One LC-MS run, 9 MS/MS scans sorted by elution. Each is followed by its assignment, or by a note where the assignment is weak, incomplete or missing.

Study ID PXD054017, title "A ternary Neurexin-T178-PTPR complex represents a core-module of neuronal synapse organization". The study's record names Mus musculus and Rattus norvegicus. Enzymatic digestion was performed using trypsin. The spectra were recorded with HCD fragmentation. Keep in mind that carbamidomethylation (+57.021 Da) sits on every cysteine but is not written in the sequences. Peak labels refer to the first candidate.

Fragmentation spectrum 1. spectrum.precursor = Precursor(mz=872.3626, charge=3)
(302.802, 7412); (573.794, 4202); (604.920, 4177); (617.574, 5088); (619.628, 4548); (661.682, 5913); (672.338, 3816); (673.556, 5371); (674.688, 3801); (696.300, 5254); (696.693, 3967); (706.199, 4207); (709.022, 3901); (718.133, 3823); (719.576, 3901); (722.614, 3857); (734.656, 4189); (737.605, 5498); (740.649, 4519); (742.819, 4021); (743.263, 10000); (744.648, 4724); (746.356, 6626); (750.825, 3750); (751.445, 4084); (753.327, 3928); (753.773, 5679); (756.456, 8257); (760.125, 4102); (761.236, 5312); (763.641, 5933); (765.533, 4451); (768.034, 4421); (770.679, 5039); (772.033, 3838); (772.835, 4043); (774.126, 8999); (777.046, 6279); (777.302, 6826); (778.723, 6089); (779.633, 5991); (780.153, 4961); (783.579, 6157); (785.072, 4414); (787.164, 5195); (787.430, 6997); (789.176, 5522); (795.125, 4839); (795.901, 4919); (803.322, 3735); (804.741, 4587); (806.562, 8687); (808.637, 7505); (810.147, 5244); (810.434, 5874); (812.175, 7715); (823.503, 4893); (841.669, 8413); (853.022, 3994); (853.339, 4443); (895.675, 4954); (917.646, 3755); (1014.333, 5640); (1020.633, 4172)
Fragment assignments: no assignments
First choice: none found

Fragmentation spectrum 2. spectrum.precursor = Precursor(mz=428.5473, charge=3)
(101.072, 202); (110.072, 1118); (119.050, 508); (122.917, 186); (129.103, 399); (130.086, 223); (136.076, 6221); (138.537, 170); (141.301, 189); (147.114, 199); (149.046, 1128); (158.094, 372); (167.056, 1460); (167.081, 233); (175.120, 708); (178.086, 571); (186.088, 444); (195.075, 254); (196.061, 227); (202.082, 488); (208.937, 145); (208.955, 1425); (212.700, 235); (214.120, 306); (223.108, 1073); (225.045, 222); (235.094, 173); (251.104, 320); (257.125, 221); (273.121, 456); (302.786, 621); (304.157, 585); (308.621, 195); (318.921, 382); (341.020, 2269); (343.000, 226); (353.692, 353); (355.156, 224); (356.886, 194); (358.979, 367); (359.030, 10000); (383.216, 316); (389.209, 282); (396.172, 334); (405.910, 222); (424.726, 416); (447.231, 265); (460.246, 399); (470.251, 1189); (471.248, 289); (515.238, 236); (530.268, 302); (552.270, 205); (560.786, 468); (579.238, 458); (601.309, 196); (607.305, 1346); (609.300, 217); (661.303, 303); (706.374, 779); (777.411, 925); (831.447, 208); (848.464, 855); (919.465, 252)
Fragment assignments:
175.120 y1
383.216 y3
470.251 y4
607.305 y5
304.157 y5++
706.374 y6
353.692 y6++
777.411 y7
389.209 y7++
848.464 y8
424.726 y8++
460.246 y9++
560.786 y11++
251.104 b2
158.094 y1-NH3
552.270 y11-NH3++
223.108 a2
214.120 AAA internal
257.125 NAA internal
273.121 SNA internal
110.072 imm H
136.076 imm Y
First choice: YSNAAAVHSAHR
Est. probability: 99%
Molecular formula: C54H82N20O17
Calculated mass: 1282.6167 Da
Intensity explained: 41%
Backbone bonds with an ion: 10 of 11
Residues the ladder does not order: A10-H11

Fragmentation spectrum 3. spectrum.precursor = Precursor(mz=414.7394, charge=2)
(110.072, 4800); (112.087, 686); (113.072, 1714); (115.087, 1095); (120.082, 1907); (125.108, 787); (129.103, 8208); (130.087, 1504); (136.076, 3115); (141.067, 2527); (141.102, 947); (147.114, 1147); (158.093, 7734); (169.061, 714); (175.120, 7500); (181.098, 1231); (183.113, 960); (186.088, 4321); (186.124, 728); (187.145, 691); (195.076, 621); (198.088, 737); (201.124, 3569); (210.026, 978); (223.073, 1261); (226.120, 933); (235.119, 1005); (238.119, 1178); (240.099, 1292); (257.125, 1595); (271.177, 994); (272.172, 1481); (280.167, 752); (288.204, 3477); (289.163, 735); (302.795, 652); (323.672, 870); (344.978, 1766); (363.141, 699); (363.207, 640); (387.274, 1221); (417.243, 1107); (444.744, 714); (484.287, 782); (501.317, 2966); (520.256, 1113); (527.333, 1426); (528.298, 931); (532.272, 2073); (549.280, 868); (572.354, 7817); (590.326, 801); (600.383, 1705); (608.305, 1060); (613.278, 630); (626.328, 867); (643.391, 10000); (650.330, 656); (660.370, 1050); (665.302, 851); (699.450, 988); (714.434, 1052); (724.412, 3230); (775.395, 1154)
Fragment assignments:
175.120 y1
288.204 y2
387.274 y3
501.317 y4
572.354 y5
643.391 y6
714.434 y7
186.088 b2
257.125 b3
271.177 y2-NH3
484.287 y4-NH3
169.061 b2-NH3
240.099 b3-NH3
158.093 a2
112.087 imm R-NH3
First choice: NAAANVLR
Est. probability: 99%
Molecular formula: C34H61N13O11
Calculated mass: 827.4613 Da
Intensity explained: 43%
Backbone bonds with an ion: 7 of 7
Residues the ladder does not order: none

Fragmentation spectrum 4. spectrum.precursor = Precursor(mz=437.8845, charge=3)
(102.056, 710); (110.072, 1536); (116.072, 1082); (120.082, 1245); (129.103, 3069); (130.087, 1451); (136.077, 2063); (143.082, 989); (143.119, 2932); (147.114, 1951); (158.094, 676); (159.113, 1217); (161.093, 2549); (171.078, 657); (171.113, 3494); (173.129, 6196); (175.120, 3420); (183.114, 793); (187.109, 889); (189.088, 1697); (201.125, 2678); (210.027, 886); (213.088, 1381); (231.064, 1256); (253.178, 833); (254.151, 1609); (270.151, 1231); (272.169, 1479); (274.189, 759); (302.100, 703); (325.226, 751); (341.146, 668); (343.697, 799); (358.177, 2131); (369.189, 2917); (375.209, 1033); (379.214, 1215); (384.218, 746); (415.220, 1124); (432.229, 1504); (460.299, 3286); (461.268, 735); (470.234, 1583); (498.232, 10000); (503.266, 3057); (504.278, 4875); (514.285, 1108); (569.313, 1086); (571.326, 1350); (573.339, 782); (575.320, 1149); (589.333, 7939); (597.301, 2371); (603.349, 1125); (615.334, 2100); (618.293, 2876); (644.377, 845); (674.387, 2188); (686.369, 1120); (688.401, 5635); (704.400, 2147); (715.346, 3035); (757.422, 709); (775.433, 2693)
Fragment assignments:
147.114 y1
375.209 y3
432.229 y4
503.266 y5
618.293 y6
715.346 y7
358.177 y7++
369.189 b3
498.232 b4
597.301 b5
129.103 y1-H2O
130.087 y1-NH3
470.234 a4
341.146 PDAG internal
102.056 imm E
First choice: RPDEVPDAGPMK
Est. probability: 99%
Molecular formula: C55H90N16O19S
Calculated mass: 1310.6289 Da
Intensity explained: 30%
Backbone bonds with an ion: 8 of 11
Residues the ladder does not order: R1-D3, P10-M11

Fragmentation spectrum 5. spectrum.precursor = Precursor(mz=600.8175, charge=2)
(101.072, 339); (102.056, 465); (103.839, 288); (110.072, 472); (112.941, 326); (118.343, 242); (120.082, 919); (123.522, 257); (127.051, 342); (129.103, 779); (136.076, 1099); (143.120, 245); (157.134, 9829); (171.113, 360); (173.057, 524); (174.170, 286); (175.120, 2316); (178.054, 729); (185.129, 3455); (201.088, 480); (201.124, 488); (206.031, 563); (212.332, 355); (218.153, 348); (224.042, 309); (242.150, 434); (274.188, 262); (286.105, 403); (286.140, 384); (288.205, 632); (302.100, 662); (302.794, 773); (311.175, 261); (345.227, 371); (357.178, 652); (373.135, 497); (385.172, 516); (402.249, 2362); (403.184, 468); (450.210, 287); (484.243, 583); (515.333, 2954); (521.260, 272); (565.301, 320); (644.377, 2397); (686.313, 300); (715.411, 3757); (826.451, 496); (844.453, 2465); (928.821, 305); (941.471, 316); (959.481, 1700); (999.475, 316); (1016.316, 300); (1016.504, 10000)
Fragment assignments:
175.120 y1
274.188 y2
345.227 y3
402.249 y4
515.333 y5
644.377 y6
715.411 y7
844.453 y8
959.481 y9
1016.504 y10
565.301 y11++
185.129 b2
242.150 b3
357.178 b4
686.313 b7
826.451 y8-H2O
941.471 y9-H2O
999.475 y10-NH3
157.134 a2
143.120 LG-CO internal
171.113 LG internal
173.057 GD internal
201.088 EA internal
286.140 LGD internal
302.100 GDE internal
373.135 GDEA internal
102.056 imm E
First choice: ALGDEAELGAVR
Est. probability: 99%
Molecular formula: C50H85N15O19
Calculated mass: 1199.6146 Da
Intensity explained: 79%
Backbone bonds with an ion: 11 of 11
From protein: Mas-related G-protein coupled receptor member E (Mrgpre, Q7TN40)
Location: 286-297
Residues the ladder does not order: none

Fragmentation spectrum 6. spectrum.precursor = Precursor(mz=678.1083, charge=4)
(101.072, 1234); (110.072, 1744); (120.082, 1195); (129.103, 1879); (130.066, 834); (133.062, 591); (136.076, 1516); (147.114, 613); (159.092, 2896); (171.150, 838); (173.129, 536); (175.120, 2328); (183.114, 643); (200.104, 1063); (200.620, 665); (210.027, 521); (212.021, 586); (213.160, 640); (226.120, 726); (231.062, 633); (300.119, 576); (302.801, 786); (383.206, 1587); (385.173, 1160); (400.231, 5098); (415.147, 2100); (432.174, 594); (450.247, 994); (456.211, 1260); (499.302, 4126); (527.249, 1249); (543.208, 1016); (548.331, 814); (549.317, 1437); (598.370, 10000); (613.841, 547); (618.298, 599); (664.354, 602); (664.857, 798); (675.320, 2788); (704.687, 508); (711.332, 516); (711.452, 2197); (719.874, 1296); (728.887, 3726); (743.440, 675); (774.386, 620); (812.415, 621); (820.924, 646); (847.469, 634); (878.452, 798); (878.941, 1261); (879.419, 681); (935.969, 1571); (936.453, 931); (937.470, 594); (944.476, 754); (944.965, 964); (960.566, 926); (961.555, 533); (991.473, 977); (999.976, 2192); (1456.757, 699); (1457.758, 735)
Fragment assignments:
175.120 y1
400.231 y3
200.620 y3++
499.302 y4
598.370 y5
711.452 y6
200.104 b2
450.247 b4
549.317 b5
847.469 b8
960.566 b9
613.841 b11++
664.354 b12++
1456.757 b13
728.887 b13++
820.924 b15++
878.452 b16++
999.976 b18++
704.687 b19+++
383.206 y3-NH3
719.874 b13-H2O++
812.415 b15-NH3++
991.473 b18-NH3++
213.160 IV internal
226.120 PQ internal
231.062 DD internal
300.119 PSD internal
415.147 PSDD internal
543.208 PSDDQ internal
101.072 imm Q
110.072 imm H
664.857 b12++ isotope
1457.758 b13 isotope
First choice: AQLHVQGLLHETEPSDDQIVVPQR
Est. probability: 99%
Molecular formula: C117H189N35O39
Calculated mass: 2708.3882 Da
Intensity explained: 63%
Backbone bonds with an ion: 15 of 23
Residues the ladder does not order: A1-Q2, L3-H4, Q6-L8, H10-E11, P14-S15, D17-Q18, P22-Q23

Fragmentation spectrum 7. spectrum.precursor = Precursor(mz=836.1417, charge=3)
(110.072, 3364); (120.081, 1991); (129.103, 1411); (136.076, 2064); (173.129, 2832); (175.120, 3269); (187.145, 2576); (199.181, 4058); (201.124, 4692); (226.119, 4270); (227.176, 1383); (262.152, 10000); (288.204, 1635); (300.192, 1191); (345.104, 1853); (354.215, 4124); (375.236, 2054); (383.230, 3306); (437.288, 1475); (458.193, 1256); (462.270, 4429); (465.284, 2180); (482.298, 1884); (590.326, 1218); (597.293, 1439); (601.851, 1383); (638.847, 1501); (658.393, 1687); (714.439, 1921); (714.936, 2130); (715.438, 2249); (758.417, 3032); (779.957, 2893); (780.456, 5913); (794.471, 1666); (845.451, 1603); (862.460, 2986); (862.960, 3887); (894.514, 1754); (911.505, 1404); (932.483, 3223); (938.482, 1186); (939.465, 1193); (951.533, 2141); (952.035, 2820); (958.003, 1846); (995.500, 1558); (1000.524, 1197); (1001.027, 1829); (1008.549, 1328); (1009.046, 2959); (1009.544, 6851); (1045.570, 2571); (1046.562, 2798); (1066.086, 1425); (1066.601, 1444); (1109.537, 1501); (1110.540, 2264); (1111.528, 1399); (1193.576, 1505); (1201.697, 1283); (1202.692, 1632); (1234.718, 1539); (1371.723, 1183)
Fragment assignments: no assignments
First choice: no reliable match

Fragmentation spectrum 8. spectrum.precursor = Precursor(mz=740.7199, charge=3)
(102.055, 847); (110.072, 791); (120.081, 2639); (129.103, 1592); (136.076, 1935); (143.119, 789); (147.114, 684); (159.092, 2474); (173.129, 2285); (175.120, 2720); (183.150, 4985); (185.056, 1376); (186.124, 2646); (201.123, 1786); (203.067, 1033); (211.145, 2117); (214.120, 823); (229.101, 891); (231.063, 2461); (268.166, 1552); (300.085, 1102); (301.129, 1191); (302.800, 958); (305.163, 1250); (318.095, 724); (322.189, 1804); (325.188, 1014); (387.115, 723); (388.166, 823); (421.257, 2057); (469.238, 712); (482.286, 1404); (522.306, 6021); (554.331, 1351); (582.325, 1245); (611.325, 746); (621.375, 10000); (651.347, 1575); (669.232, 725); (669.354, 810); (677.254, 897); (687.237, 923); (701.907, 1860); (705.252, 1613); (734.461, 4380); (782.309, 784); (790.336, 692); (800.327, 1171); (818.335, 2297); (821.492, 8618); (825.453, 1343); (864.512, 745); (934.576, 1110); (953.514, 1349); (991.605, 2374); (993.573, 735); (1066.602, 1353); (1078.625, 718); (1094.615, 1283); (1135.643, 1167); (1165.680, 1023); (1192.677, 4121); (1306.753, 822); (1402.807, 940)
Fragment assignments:
175.120 y1
322.189 y2
421.257 y3
522.306 y4
621.375 y5
734.461 y6
821.492 y7
934.576 y8
991.605 y9
1078.625 y10
1135.643 y11
1192.677 y12
1402.807 y14
701.907 y14++
231.063 b2
318.095 b3
705.252 b7
818.335 b8
305.163 y2-NH3
300.085 b3-H2O
387.115 b4-H2O
687.237 b7-H2O
800.327 b8-H2O
203.067 a2
677.254 a7
790.336 a8
173.129 LS-CO internal
183.150 LP-CO internal
201.123 LS internal
211.145 LP internal
268.166 PLG internal
301.129 GGW internal
325.188 PLGG internal
388.166 SGGW internal
120.081 imm F
159.092 imm W
First choice: DDSSGGWLPLGGSGLSIVTVFR
Est. probability: 99%
Molecular formula: C99H154N26O32
Calculated mass: 2219.1222 Da
Intensity explained: 73%
Backbone bonds with an ion: 16 of 21
From protein: Sprouty-related protein with EVH-1 domain 1 (Spred1, A6HP93)
Location: 25-46
Residues the ladder does not order: S4-W7, P9-L10

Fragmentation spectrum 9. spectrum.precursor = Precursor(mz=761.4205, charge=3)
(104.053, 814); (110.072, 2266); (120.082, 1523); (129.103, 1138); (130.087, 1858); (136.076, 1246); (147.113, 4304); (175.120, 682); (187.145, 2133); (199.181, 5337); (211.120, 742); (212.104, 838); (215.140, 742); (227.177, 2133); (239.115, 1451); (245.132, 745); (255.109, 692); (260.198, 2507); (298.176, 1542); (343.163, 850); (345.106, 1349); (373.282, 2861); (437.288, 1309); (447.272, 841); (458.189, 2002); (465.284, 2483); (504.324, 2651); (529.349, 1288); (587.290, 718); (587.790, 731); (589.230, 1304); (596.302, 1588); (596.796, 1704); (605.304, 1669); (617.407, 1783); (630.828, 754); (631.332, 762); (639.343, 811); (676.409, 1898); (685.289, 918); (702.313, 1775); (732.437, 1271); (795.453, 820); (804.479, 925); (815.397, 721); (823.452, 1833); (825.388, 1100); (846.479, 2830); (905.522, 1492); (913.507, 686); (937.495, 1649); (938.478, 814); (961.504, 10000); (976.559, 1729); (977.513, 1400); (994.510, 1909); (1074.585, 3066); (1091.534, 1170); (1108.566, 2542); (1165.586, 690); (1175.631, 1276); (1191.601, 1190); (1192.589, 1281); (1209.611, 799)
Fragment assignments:
175.120 y1
529.349 y5
676.409 y6
804.479 y7
905.522 y8
976.559 y9
1175.631 b11
298.176 b3-H2O
104.053 imm M
120.082 imm F
136.076 imm Y
First choice: TTLVLWGGLAYMATQFGILAR
Est. probability: 90%
Molecular formula: C107H168N26O27S
Calculated mass: 2281.2293 Da
Intensity explained: 14%
Backbone bonds with an ion: 7 of 20
Residues the ladder does not order: T1-Y11, G17-A20
Probably mixed in: IITHPNFNGNTLDNDIMLIK, 3+, precursor 761.74. Ions: y1 147.113, b2 227.177, y2 260.198, y3 373.282, b4 465.284, y4 504.324, y5 617.407, y6 732.437, b7 823.452, y7 846.479, b8 937.495, y8 961.504, b9 994.510, y9 1074.585, b11 1209.611